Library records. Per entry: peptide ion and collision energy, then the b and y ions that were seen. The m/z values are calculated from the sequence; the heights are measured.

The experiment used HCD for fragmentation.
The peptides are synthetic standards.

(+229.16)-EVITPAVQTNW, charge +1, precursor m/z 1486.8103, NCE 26
<pre>
672.413;100.0 = b4
939.571;75.0 = b7
815.405;48.0 = y7
1067.630;48.0 = b8
571.365;39.0 = b3
840.503;35.0 = b6
1282.720;31.0 = b10
1168.677;24.0 = b9
916.452;20.0 = y8
458.281;17.0 = b2
359.213;7.0 = b1
1029.536;4.0 = y9
548.246;3.0 = y4
1128.605;3.0 = y10
647.315;2.0 = y5
769.466;2.0 = b5
319.140;1.0 = y2
</pre>

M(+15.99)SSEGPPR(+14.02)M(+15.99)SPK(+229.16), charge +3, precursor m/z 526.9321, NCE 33
<pre>
564.823;100.0 = y8++
672.861;75.0 = y10++
536.313;49.0 = y7++
629.345;44.0 = y9++
235.075;43.0 = b2
716.377;31.0 = y11++
473.328;16.0 = y2
487.786;15.0 = y6++
322.107;5.0 = b3
376.276;5.0 = y1
560.361;4.0 = y3
237.168;3.0 = y2++
439.260;3.0 = y5++
</pre>

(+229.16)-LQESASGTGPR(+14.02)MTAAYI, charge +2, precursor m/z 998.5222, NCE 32
<pre>
343.254;100.0 = b1
600.355;59.0 = b3
851.443;58.0 = b15++
932.975;53.0 = b16++
471.313;50.0 = b2
1396.689;40.0 = y14
1653.790;32.0 = y16
815.925;27.0 = b14++
1525.732;26.0 = y15
845.457;25.0 = b6
687.387;24.0 = b4
758.425;23.0 = b5
1060.547;19.0 = b9
1003.526;18.0 = b8
295.165;17.0 = y2
664.362;17.0 = b11++
1238.620;17.0 = y12
780.406;15.0 = b13++
1151.588;14.0 = y11
902.478;11.0 = b7
993.519;10.0 = y9
936.497;9.0 = y8
1309.657;9.0 = y13
</pre>

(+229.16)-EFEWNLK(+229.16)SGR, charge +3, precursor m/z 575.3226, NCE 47
<pre>
635.324;100.0 = b3
359.213;94.0 = b1
506.281;62.0 = b2
175.119;49.0 = y1
319.172;28.0 = y3
935.446;22.0 = b5
821.403;21.0 = b4
232.140;17.0 = y2
545.322;17.0 = y7++
683.377;9.0 = y9++
676.430;8.0 = y4
395.261;7.0 = y5++
789.514;7.0 = y5
903.557;7.0 = y6
1048.530;7.0 = b6
1089.637;6.0 = y7
338.719;3.0 = y4++
609.843;3.0 = y8++
</pre>

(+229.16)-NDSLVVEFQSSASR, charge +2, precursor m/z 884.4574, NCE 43
<pre>
459.240;100.0 = b2
659.356;85.0 = b4
546.272;73.0 = b3
758.425;73.0 = b5
175.119;53.0 = y1
344.213;33.0 = b1
782.379;27.0 = y7
857.493;24.0 = b6
986.536;20.0 = b7
1309.675;13.0 = y12
507.252;12.0 = y5
333.188;11.0 = y3
262.151;10.0 = y2
420.220;10.0 = y4
911.422;9.0 = y8
1010.490;9.0 = y9
1109.559;9.0 = y10
1222.643;4.0 = y11
1133.604;3.0 = b8
555.283;2.0 = y10++
1261.663;2.0 = b9
</pre>

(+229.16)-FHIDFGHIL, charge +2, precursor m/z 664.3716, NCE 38
<pre>
946.498;100.0 = b6
742.409;64.0 = b4
514.298;43.0 = b2
542.282;37.0 = b7++
473.753;35.0 = b6++
371.708;30.0 = b4++
889.477;26.0 = b5
377.239;19.0 = b1
627.382;19.0 = b3
445.242;8.0 = b5++
382.245;7.0 = y3
245.186;5.0 = y2
1083.557;4.0 = b7
439.266;2.0 = y4
586.335;2.0 = y5
598.824;2.0 = b8++
701.362;2.0 = y6
</pre>

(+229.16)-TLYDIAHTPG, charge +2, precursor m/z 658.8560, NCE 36
<pre>
906.513;100.0 = b6
722.392;81.0 = b4
835.476;47.0 = b5
173.092;15.0 = y2
444.302;8.0 = b2
572.814;8.0 = b8++
522.290;7.0 = b7++
607.365;6.0 = b3
274.140;5.0 = y3
331.218;5.0 = b1
1043.572;3.0 = b7
</pre>

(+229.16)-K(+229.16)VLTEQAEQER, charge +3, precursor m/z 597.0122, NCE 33
<pre>
400.294;100.0 = b3++
579.368;98.0 = b6++
679.408;96.0 = b8++
343.752;79.0 = b2++
175.119;76.0 = y1
614.887;76.0 = b7++
515.339;65.0 = b5++
807.959;42.0 = b10++
432.220;41.0 = y3
990.449;40.0 = y8
294.218;39.0 = b1++
450.818;39.0 = b4++
743.438;33.0 = b9++
760.358;30.0 = y6
632.300;29.0 = y5
889.401;21.0 = y7
1103.533;20.0 = y9
561.263;11.0 = y4
587.428;10.0 = b1
1202.601;10.0 = y10
304.162;7.0 = y2
686.497;4.0 = b2
799.581;4.0 = b3
1029.671;4.0 = b5
380.683;2.0 = y6++
900.628;2.0 = b4
1228.767;2.0 = b7
</pre>

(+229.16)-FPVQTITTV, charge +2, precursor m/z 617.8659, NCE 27
<pre>
915.550;100.0 = b6
802.466;99.0 = b5
219.134;74.0 = y2
701.418;65.0 = b4
1016.598;46.0 = b7
320.182;38.0 = y3
573.360;31.0 = b3
377.239;14.0 = b1
474.291;5.0 = b2
534.313;4.0 = y5
118.086;3.0 = y1
</pre>

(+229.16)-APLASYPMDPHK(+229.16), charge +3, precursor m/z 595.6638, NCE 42
<pre>
376.276;100.0 = y1
257.171;95.0 = y2++
610.387;67.0 = y3
301.207;59.0 = b1
513.335;48.0 = y2
669.413;48.0 = b5
582.381;45.0 = b4
305.697;37.0 = y3++
511.344;29.0 = b3
832.477;12.0 = b6
398.260;8.0 = b2
477.257;4.0 = y6++
953.508;4.0 = y6
725.414;3.0 = y4
363.211;2.0 = y4++
856.455;2.0 = y5
428.731;1.0 = y5++
1175.597;1.0 = b9
</pre>

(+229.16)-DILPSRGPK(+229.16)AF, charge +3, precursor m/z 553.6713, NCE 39
<pre>
571.365;100.0 = b3
458.281;82.0 = b2
345.197;80.0 = b1
657.908;45.0 = y10++
748.456;33.0 = y5
456.279;28.0 = b6++
544.824;27.0 = y8++
601.366;19.0 = y9++
691.434;15.0 = y4
166.086;13.0 = y1
594.381;9.0 = y3
755.450;7.0 = b5
237.123;6.0 = y2
1088.641;6.0 = y8
484.790;5.0 = b7++
452.782;4.0 = y6++
374.731;3.0 = y5++
668.418;3.0 = b4
496.298;2.0 = y7++
747.464;2.0 = b10++
533.316;1.0 = b8++
1065.625;1.0 = b8
1201.725;1.0 = y9
</pre>